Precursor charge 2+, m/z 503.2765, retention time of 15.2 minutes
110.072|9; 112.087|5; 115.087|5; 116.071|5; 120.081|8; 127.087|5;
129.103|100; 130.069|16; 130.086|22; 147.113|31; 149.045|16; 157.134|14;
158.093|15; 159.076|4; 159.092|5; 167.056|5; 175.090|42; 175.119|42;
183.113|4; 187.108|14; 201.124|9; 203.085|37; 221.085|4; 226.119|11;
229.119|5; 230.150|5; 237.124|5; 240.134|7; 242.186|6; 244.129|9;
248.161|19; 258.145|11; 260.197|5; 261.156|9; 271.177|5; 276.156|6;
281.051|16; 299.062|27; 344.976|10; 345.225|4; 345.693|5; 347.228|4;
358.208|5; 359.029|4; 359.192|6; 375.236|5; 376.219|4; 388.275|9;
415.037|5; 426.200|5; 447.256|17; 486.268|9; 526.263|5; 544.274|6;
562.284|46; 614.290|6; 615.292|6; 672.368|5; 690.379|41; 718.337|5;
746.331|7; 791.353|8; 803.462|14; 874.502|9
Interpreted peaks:
147.113: y1 +K
248.161: y2 +T
376.219: y3 +Q
447.256: y4 +A
562.284: y5 +D
690.379: y6 +K
345.693: y6++
803.462: y7 +I
874.502: y8 +A
203.085: b2 +MA
129.103: y1-H2O
130.086: y1-NH3
230.150: y2-H2O
358.208: y3-H2O
359.192: y3-NH3
544.274: y5-H2O
672.368: y6-H2O
175.090: a2
First choice: MAIKDAQTK (0.99)
Formula: C42H76N12O14S
Theoretical neutral mass: 1004.5325 Da
Intensity explained: 51%
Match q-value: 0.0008
Source protein: Keratin, type II cytoskeletal 8 (Krt8, P11679)
Location: 350-358
Protein's organism: Mus musculus
Precursor neutral mass: 1004.538 Da
Peptide ends: one end was not made by the enzyme
Order not shown by the fragments: none

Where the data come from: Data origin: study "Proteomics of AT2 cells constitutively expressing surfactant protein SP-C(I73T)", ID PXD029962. Taxon: Mus musculus. Conditions of this sample: strain: C57BL/6J; material: isolated lung alveolar type 2 cells; genotype: Sftpc I73T knock-in with Emc3 deletion in AT2 cells (I73T/CreERT;Emc3 flox/flox). Protease used: trypsin. Instrument: Q Exactive HF; fragmentation: HCD.